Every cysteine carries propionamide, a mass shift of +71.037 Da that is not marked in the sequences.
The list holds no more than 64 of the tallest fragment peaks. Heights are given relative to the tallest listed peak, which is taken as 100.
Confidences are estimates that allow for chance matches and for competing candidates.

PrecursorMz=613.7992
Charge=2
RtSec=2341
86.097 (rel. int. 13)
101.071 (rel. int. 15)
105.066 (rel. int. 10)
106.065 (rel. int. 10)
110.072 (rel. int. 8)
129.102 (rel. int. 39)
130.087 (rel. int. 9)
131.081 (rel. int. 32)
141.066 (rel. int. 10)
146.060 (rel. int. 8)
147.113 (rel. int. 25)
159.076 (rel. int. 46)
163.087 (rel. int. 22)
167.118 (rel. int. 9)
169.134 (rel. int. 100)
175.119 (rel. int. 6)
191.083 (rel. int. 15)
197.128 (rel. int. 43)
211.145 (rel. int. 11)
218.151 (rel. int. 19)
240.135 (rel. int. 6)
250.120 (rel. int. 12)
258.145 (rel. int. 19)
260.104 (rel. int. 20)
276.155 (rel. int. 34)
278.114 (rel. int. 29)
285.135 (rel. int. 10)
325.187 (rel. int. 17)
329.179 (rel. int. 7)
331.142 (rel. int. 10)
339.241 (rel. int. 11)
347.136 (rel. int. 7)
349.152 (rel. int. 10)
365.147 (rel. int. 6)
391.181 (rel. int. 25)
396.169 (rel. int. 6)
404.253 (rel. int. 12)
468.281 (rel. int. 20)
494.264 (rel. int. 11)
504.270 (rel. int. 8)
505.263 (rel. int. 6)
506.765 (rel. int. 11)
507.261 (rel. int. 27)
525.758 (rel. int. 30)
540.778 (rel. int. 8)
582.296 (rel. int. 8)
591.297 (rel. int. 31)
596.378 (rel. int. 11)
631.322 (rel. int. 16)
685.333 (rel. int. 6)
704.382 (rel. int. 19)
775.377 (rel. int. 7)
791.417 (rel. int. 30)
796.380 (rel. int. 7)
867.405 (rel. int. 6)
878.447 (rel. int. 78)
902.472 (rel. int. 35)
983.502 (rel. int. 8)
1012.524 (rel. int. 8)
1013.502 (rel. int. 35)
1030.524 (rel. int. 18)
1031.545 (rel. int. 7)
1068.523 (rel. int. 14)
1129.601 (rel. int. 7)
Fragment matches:
86.097: immonium L/I
129.102: y1-H2O
130.087: y1-NH3
131.081: a2
141.066: b2-H2O
147.113: y1
159.076: b2
258.145: y2-H2O
276.155: y2
331.142: b3-H2O
347.136: int(SW[Trp->Kynurenin]S-H2O)
349.152: b3
365.147: int(SW[Trp->Kynurenin]S)
391.181: y3
504.270: y4
525.758: y9-H2O++
591.297: y5
704.382: y6
791.417: y7
878.447: y8
1068.523: y9
Best match: ASW[Trp->Kynurenin]SSLSIDEK
Confidence: very likely
Molecular formula: C52H83N13O21
Calculated mass: 1225.5826 Da
Matched intensity: 43%
Cleavages seen: 9 of 10
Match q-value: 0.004
Measured neutral mass: 1225.584 Da

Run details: Derived from Bos taurus. Sample details: strain: German Holstein; material: kidney cortex and medulla; medium: total mixed ration, 15% crude protein. Enzymatic digestion was performed using trypsin. MS/MS acquired on Q Exactive HF.